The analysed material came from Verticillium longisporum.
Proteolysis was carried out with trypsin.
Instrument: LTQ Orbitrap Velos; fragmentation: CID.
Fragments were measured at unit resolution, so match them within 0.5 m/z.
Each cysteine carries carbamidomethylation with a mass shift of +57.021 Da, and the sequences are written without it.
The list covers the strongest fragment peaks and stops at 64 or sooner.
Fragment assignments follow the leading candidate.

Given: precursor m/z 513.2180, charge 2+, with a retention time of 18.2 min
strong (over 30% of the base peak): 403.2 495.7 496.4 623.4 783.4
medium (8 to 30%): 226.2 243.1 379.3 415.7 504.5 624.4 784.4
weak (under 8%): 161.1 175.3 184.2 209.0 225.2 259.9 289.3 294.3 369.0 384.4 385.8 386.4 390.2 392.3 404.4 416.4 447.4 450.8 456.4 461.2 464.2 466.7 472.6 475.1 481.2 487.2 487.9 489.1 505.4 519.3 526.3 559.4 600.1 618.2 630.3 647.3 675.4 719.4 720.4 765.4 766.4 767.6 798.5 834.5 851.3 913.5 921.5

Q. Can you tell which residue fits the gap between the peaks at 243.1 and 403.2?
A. The two peaks differ by 160.1; this matches cysteine (C) with carbamidomethylation, residue mass 160.0.

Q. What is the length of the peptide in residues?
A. The peptide has 8 residues.

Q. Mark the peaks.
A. 379.3 [y3], 623.4 [y5], 783.4 [y6], 392.3 [y6^2+], 456.4 [y7^2+], 243.1 [b2], 403.2 [b3], 647.3 [b5], 851.3 [b7], 225.2 [b2-H2O], 226.2 [b2-NH3], 504.5 [precursor-H2O^2+], 404.4 [b3 13C], 624.4 [y5 13C], 784.4 [y6 13C]

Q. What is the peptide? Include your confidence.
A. NQCPFGM(+15.99)R
ID confidence: confident

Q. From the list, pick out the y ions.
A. y3, y5, y6 and y7.

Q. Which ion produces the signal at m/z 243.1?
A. m/z 243.1 represents b2, namely the first 2 residues (NQ), charge 1+.